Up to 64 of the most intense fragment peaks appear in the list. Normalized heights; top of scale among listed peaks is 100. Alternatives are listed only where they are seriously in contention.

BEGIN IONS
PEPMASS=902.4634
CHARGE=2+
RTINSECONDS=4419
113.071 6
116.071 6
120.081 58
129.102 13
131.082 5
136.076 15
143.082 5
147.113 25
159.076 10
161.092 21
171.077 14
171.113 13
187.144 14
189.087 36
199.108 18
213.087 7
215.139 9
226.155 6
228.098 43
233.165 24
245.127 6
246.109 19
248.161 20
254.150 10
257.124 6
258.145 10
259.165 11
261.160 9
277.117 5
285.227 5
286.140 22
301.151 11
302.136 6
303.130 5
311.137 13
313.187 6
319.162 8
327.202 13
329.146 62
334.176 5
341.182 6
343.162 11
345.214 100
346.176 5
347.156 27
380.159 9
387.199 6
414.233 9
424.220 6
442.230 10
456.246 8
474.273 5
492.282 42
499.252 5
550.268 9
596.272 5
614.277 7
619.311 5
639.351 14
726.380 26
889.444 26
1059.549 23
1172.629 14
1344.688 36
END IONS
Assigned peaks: 147.113 [y1], 248.161 [y2], 345.214 [y3], 492.282 [y4], 639.351 [y5], 726.380 [y6], 889.444 [y7], 1059.549 [y9], 1172.629 [y10], 1344.688 [y12], 189.087 [b2], 246.109 [b3], 347.156 [b4], 129.102 [y1-H2O], 327.202 [y3-H2O], 474.273 [y4-H2O], 171.077 [b2-H2O], 228.098 [b3-H2O], 329.146 [b4-H2O], 442.230 [b5-H2O], 499.252 [b6-H2O], 614.277 [b7-H2O], 161.092 [a2], 319.162 [a4], 131.082 [internal-GT-CO], 159.076 [internal-GT], 171.113 [internal-IG], 187.144 [internal-TI-CO], 199.108 [internal-PT], 215.139 [internal-TI], 245.127 [internal-FP], 286.140 [internal-IGD], 334.176 [internal-GIY], 343.162 [internal-GDIG], 346.176 [internal-FPT], 120.081 [immonium F], 136.076 [immonium Y]
Putative peptide: TSGTIGDIGIYSFFPTK, firm, 99%
Modified residues: none
Theoretical neutral mass: 1802.9091 Da
Matched intensity: 79%
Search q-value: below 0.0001
Source protein: DegT/DnrJ/EryC1/StrS family aminotransferase (FUT82_08610, A0AAE6IU98)
Residues: 174-190
Order taken from the database: T1-S2, G6-D7, G9-I10

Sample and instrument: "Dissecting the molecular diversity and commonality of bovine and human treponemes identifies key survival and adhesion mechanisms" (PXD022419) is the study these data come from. The sample: material: cell pellet. The peptides result from digestion with trypsin. Instrument for these spectra: Q Exactive.